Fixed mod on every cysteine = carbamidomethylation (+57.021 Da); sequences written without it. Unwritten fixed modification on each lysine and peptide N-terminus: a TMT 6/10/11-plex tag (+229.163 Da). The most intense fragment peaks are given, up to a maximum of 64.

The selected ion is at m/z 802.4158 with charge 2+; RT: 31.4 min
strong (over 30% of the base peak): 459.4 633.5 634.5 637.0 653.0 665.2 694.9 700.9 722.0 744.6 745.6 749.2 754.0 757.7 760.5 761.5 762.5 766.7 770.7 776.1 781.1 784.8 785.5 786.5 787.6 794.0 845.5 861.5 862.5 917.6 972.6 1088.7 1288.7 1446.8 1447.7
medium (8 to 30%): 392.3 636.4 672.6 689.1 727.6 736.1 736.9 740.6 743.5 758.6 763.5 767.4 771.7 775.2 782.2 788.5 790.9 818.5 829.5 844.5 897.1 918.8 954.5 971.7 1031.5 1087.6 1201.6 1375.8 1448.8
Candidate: SSLGGETPAQSANR (60%)
Identified fragments: 743.5 y(7) | 844.5 y(8) +T | 1087.6 y(11) +GGE | 760.5 b(6) | 861.5 b(7) +T

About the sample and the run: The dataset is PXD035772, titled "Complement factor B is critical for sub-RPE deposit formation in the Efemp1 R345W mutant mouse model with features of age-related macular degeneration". Material from Mus musculus was analysed. Enzyme used for proteolysis: trypsin. Setup: Orbitrap Fusion Lumos, CID. Fragments were measured at unit resolution, so match them within 0.5 m/z.